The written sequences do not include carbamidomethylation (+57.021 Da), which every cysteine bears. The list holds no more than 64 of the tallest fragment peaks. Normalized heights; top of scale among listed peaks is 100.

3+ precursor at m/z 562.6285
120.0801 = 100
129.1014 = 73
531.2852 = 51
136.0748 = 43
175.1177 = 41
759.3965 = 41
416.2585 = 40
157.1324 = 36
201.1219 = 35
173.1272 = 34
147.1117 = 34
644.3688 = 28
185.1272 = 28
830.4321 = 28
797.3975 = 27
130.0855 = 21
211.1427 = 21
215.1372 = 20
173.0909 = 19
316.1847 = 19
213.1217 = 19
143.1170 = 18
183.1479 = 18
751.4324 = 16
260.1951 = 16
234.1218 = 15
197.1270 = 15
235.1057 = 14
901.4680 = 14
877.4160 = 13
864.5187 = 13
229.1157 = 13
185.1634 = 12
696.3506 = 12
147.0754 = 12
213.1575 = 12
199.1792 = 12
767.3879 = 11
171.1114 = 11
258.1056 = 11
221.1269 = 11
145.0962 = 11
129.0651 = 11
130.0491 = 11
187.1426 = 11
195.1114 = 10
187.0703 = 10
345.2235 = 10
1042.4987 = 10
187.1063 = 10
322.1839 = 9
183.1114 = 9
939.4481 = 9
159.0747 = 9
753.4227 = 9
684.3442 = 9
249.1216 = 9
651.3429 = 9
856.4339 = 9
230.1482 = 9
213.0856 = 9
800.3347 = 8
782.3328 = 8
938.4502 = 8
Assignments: 175.1177 (y(1)+ +R), 345.2235 (y(3)+ +AV), 416.2585 (y(4)+ +A), 531.2852 (y(5)+ +D), 644.3688 (y(6)+ +L), 759.3965 (y(7)+ +D), 830.4321 (y(8)+ +A), 901.4680 (y(9)+ +A), 230.1482 (b(2)+ +TK), 856.4339 (b(8)+), 1042.4987 (b(10)+ +AD), 213.1217 (b(2)-NH3+), 767.3879 (b(7)-H2O+), 258.1056 (internal AAD)
Call: TKEPDLTAADLDAAVR - confident, 99%
Molecular formula: C71H120N20O27; Share of listed intensity explained: 26%; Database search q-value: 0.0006; Precursor neutral mass: 1684.864 Da; Order taken from the database: T1-K2, E3-T7, A14-V15

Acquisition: enzyme=trypsin. Spectra were recorded on Q Exactive Plus using HCD fragmentation.